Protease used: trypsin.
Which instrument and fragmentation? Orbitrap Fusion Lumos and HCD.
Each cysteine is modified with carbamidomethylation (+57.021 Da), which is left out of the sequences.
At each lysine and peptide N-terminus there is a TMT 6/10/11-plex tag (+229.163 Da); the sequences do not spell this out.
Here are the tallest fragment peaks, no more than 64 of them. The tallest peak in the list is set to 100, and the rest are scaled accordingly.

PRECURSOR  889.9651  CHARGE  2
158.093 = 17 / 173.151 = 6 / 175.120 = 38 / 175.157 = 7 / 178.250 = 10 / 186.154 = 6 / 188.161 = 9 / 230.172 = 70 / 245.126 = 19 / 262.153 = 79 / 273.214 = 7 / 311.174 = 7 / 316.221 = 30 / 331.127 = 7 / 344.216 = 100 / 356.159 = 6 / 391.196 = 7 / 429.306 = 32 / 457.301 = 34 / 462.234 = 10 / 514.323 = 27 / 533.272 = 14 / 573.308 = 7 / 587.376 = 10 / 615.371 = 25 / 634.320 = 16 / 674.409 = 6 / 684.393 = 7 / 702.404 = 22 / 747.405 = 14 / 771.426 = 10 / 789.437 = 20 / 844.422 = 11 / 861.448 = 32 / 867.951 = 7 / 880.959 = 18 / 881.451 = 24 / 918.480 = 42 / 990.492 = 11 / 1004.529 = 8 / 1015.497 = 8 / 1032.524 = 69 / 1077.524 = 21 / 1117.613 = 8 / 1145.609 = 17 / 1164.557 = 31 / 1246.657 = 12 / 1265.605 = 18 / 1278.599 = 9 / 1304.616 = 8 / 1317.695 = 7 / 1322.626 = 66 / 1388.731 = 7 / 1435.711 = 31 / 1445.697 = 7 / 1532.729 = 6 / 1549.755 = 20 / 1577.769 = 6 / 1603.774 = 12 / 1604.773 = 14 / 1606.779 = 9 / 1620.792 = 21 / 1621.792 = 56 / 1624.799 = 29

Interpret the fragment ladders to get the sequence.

The precursor has m/z 889.9651 and charge 2+, which gives a neutral mass of 1777.916 Da.

y series read C-terminus first; origin at water plus a proton (19.018):
y1 175.120: +156.102 = R
y2 262.153: +87.033 = S
y3 391.196: +129.043 = E
y4 462.234: +71.038 = A
y5 533.272: +71.038 = A
y6 634.320: +101.048 = T
y7 747.405: +113.085 = L/I
y8 861.448: +114.043 = N
y9 990.492: +129.044 = E
y10 1077.524: +87.032 = S
y11 1164.557: +87.033 = S
y12 1265.605: +101.048 = T
y13 1322.626: +57.021 = G
y14 1435.711: +113.085 = L/I
From the last y ion to the whole peptide (MH+): 343.21 = N with the terminal +229.16

With a proton (1.007) as the starting point, the b ladder from the N-terminus reads:
b1 344.216: +343.209 = N with the terminal +229.16
b2 457.301: +113.085 = L/I
b3 514.323: +57.022 = G
b4 615.371: +101.048 = T
b5 702.404: +87.033 = S
b6 789.437: +87.033 = S
b7 918.480: +129.043 = E
b8 1032.524: +114.044 = N
b9 1145.609: +113.085 = L/I
b10 1246.657: +101.048 = T
b11 1317.695: +71.038 = A
b12 1388.731: +71.036 = A
What is left from the last b ion to MH+ less water: 372.18 = a stretch that the mass alone does not identify

The spectrum matches NLGTSSENLTAAESR, whose calculated mass is 1777.901 Da. The steps do not tell L from I, so the letters chosen there are not shown by the ladders.

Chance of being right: 99%
Peaks accounted for: 175.120 -> y1; 262.153 -> y2; 391.196 -> y3; 462.234 -> y4; 533.272 -> y5; 634.320 -> y6; 747.405 -> y7; 861.448 -> y8; 990.492 -> y9; 1077.524 -> y10; 1164.557 -> y11; 1265.605 -> y12; 1322.626 -> y13; 1435.711 -> y14; 344.216 -> b1; 457.301 -> b2; 514.323 -> b3; 615.371 -> b4; 702.404 -> b5; 789.437 -> b6; 918.480 -> b7; 1032.524 -> b8; 1145.609 -> b9; 1246.657 -> b10; 1317.695 -> b11; 1388.731 -> b12; 158.093 -> y1-NH3; 245.126 -> y2-NH3; 844.422 -> y8-NH3; 1304.616 -> y13-H2O; 684.393 -> b5-H2O; 771.426 -> b6-H2O; 1015.497 -> b8-NH3; 316.221 -> a1; 429.306 -> a2; 587.376 -> a4; 674.409 -> a5; 1004.529 -> a8; 1117.613 -> a9; 880.959 -> precursor-H2O++; 881.451 -> precursor-NH3++; 331.127 -> internal-SEN; 230.172 -> intact tag